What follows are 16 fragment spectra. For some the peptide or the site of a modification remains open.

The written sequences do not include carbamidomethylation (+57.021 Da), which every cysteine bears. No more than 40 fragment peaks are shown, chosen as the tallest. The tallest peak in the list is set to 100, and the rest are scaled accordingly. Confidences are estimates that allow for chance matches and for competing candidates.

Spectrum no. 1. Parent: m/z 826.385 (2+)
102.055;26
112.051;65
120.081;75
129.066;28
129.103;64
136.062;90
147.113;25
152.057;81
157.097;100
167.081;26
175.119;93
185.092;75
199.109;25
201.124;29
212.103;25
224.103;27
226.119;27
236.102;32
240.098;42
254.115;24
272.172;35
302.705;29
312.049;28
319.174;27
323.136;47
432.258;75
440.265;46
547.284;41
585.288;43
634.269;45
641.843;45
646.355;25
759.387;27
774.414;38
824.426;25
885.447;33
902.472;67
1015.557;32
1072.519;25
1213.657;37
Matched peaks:
  157.10 a2
  175.12 y1
  432.26 y4
  185.09 b2
  902.47 y8
  641.84 y12-H3PO4^2+
  547.28 y5
  774.41 y7
  1213.66 y11
  885.45 y8-NH3
  1015.56 y9
  201.12 int. LS
  319.17 y3
  167.08 b2-H2O
  199.11 int. PT
  646.36 y6
  254.12 b3-H2O
What it could be:
- SPSS[Phospho]PTIQQVDLSGR (prob. 0.75)
- S[Phospho]PSSPTIQQVDLSGR (prob. 0.10)
- SPS[Phospho]SPTIQQVDLSGR (prob. 0.10)
The site of the modification is ambiguous.
Neutral mass: 1650.755 Da

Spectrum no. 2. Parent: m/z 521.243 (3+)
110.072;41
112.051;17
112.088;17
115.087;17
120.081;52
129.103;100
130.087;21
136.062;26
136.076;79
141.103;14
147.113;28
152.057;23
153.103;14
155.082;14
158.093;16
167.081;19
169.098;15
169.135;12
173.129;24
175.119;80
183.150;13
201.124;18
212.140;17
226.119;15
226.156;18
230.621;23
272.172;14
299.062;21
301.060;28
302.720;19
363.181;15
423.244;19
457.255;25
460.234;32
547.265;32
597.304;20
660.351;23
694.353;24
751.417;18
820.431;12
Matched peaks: no ion series assigned
What it could be: none found
Neutral mass: 1560.707 Da

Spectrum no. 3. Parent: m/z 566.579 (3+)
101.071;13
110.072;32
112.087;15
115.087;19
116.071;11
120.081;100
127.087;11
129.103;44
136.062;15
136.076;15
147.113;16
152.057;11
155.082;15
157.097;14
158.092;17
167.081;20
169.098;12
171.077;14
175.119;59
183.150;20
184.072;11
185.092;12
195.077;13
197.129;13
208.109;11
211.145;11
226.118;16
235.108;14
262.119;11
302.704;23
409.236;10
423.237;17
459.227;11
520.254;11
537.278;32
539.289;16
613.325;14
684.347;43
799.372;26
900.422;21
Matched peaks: no ion series assigned
What it could be: no peptide assigned
Neutral mass: 1696.715 Da

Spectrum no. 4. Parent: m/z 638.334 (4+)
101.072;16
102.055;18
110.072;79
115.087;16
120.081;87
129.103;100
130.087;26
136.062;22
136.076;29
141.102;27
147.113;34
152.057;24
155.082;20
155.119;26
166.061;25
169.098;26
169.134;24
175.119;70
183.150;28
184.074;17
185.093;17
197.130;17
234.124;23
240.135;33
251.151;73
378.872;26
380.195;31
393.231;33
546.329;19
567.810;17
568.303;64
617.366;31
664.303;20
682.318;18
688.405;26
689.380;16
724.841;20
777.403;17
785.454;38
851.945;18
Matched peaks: no ion series assigned
What it could be: not identified
Neutral mass: 2549.307 Da

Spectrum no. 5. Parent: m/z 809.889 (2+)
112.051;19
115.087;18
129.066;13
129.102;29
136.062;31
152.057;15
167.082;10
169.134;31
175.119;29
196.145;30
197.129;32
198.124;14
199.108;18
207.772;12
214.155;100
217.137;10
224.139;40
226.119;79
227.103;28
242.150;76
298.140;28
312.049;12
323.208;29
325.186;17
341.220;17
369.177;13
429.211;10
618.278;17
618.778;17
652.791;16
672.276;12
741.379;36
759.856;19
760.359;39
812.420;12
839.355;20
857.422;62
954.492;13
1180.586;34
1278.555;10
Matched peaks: no ion series assigned
What it could be: no confident match
Neutral mass: 1617.763 Da

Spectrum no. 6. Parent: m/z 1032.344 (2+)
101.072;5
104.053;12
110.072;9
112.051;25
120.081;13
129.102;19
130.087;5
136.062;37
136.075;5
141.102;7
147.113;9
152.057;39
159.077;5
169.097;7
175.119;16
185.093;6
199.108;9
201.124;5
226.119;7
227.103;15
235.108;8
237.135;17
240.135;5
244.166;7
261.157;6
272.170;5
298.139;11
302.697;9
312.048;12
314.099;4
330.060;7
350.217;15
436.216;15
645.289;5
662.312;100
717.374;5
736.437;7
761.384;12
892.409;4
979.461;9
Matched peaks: no ion series assigned
What it could be: no peptide assigned
Neutral mass: 2062.673 Da

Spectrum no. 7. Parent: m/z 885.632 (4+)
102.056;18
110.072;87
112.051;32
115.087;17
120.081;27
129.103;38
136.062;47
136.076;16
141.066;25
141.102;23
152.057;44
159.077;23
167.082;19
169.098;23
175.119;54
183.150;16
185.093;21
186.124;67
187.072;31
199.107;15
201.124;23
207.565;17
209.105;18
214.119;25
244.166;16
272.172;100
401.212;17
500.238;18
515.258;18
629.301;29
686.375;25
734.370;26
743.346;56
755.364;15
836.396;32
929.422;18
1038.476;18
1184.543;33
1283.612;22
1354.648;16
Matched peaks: no ion series assigned
What it could be: unassigned
Neutral mass: 3538.499 Da

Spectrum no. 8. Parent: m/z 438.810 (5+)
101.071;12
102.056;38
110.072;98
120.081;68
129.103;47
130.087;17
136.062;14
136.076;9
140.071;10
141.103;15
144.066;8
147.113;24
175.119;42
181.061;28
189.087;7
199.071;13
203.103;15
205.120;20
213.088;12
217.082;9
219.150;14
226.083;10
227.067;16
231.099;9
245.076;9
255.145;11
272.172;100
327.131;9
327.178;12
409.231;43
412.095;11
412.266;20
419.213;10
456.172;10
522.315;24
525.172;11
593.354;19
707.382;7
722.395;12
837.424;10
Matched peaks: no ion series assigned
What it could be: unidentified
Neutral mass: 2189.014 Da

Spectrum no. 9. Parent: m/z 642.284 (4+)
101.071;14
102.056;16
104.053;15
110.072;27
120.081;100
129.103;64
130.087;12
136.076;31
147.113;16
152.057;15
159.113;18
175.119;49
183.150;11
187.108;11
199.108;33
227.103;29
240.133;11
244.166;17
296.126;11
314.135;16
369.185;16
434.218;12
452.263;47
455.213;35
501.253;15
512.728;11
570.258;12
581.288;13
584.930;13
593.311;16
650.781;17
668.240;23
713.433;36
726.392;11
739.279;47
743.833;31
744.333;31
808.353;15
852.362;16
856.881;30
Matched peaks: no ion series assigned
What it could be: unassigned
Neutral mass: 2565.107 Da

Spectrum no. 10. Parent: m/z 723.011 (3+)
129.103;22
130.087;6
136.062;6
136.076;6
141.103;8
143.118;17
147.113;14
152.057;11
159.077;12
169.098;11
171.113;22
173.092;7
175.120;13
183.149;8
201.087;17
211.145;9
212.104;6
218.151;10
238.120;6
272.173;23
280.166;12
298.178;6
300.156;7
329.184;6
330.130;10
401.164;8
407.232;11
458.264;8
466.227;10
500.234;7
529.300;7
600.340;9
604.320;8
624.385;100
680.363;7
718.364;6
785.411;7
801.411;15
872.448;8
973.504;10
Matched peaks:
  171.11 b2
  129.10 y1-H2O
  143.12 a2
  801.41 y8-H3PO4
  147.11 y1
  330.13 int. AEE
  218.15 y2
  973.50 y10-H3PO4
  600.34 y6-H3PO4
  872.45 y9-H3PO4
  401.16 int. AEEA
  500.23 b5
  785.41 y16-H3PO4^2+
  529.30 y5-H3PO4
  300.16 b3
  329.18 y3-H2O
  130.09 y1-NH3
What it could be:
- VAEEAPPTTSLTASNAS[Phospho]LEAK (prob. 0.95)
Formula: C88H148N23O38P
Calculated mass: 2166.0093 Da
Neutral mass: 2166.011 Da

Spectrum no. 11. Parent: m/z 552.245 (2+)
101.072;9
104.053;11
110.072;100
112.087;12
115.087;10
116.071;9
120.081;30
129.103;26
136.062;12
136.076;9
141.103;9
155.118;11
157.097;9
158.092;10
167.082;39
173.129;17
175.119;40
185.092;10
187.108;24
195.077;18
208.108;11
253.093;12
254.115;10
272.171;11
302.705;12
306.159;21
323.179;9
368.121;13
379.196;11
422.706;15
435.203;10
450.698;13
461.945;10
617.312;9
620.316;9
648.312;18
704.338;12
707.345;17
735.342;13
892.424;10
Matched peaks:
  175.12 y1
  306.16 y2
  173.13 a2
  368.12 int. SS[Phospho]I
  704.34 y6-H3PO4
  112.09 immonium R-NH3
  104.05 immonium M
  158.09 y1-NH3
  892.42 y8-H3PO4
  435.20 y3
  617.31 y5-H3PO4
What it could be:
- LSTSS[Phospho]IEMR (prob. 0.70)
- LSTS[Phospho]SIEMR (prob. 0.25)
The site of the modification is ambiguous.
Neutral mass: 1102.475 Da

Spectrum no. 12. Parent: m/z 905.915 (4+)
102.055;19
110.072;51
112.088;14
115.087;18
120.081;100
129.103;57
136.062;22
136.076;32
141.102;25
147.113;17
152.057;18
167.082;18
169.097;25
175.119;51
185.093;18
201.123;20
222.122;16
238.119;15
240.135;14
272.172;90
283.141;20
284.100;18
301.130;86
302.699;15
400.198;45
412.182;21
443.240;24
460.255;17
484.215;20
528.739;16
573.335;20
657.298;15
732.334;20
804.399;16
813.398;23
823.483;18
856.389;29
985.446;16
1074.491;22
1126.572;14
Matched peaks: no ion series assigned
What it could be: no confident match
Neutral mass: 3619.631 Da

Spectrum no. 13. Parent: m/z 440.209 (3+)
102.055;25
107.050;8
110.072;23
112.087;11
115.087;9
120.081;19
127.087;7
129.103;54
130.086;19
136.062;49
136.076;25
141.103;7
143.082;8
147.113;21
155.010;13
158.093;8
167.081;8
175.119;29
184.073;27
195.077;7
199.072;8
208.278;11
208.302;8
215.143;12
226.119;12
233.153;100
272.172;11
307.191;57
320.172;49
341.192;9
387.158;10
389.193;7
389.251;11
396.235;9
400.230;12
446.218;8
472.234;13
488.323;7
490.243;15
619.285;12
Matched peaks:
  129.10 y1-H2O
  320.17 b2
  136.08 immonium Y
  102.06 immonium E
  147.11 y1
  130.09 y1-NH3
  490.24 b4-H3PO4
  619.29 b5-H3PO4
  389.25 y3
  112.09 immonium R-NH3
  389.19 b3-H3PO4
  488.32 y4
What it could be:
- RYS[Phospho]TENVNKK (prob. 0.65)
- RYST[Phospho]ENVNKK (prob. 0.30)
The site of the modification is ambiguous.
Neutral mass: 1317.605 Da

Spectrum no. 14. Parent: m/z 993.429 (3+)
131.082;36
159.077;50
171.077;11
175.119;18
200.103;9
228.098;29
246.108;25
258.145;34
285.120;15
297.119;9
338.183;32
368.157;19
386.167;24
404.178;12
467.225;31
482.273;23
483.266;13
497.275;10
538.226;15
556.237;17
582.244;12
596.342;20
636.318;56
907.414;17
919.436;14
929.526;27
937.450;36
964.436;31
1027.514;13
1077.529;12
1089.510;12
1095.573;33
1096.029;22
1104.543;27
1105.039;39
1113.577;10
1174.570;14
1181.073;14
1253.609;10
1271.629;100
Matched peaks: no ion series assigned
What it could be: no confident match
Neutral mass: 2977.265 Da

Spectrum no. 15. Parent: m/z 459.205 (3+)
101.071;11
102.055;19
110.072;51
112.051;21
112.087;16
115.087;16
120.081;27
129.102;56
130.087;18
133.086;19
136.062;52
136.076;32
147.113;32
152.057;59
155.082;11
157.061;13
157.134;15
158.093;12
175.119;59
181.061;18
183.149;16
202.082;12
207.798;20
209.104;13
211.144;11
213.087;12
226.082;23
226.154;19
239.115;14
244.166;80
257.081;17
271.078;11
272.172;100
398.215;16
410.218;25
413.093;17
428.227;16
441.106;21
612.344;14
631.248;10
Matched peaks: no ion series assigned
What it could be: no reliable match
Neutral mass: 1374.593 Da

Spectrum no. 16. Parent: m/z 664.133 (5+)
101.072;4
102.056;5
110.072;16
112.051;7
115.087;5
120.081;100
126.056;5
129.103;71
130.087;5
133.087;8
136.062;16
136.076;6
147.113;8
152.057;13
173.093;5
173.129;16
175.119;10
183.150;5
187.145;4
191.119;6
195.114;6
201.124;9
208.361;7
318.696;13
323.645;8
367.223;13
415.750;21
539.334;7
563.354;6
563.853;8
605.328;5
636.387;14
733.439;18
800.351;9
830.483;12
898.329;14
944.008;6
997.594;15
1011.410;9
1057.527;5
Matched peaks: no ion series assigned
What it could be: none found
Neutral mass: 3315.629 Da

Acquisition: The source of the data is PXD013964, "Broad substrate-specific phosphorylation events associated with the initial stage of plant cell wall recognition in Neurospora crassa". Material from Neurospora crassa was analysed. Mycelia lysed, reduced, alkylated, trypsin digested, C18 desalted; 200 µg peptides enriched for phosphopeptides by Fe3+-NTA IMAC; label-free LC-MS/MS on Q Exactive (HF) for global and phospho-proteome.